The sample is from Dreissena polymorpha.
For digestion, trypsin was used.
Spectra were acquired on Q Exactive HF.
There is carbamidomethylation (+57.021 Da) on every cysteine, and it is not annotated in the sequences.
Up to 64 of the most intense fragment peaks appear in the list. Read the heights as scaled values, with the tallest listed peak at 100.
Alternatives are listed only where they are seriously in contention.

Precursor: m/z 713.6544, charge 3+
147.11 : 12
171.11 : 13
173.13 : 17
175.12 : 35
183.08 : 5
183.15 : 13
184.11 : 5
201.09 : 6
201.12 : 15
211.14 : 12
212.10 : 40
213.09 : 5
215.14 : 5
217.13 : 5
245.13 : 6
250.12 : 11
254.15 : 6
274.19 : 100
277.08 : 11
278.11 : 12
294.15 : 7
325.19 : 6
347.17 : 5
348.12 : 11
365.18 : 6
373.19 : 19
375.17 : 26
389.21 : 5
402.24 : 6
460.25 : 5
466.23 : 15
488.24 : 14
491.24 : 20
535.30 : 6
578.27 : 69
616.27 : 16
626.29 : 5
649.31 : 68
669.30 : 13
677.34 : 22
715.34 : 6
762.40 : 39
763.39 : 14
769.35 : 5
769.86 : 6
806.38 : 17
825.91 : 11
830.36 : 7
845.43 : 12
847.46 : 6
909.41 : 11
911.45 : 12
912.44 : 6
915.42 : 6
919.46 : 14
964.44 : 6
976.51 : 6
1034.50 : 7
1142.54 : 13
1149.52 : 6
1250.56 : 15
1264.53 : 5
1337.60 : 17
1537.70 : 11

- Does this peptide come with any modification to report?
  Yes, report oxidation on M12.

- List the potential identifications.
    EAPFQNEVDAEM[Oxidation]LASGCVR | 99%

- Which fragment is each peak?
  - 175.12: y1
- 183.08: b2-H2O
- 201.09: b2
- 217.13: int. PF-CO
- 245.13: int. PF
- 274.19: y2
- 277.08: int. EM[Oxidation]
- 348.12: int. AEM[Oxidation]
- 373.19: y7-NH3 2+
- 491.24: y4
- 578.27: y5
- 616.27: int. PFQNE
- 649.31: y6
- 669.30: b6-H2O
- 715.34: int. PFQNEV
- 762.40: y7
- 845.43: y8-CH4SO
- 915.42: b8

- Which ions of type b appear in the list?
  b2 and b8.

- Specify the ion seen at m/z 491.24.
  m/z 491.24 is assigned as y4, that is, the last 4 residues (GCVR), charge 1+.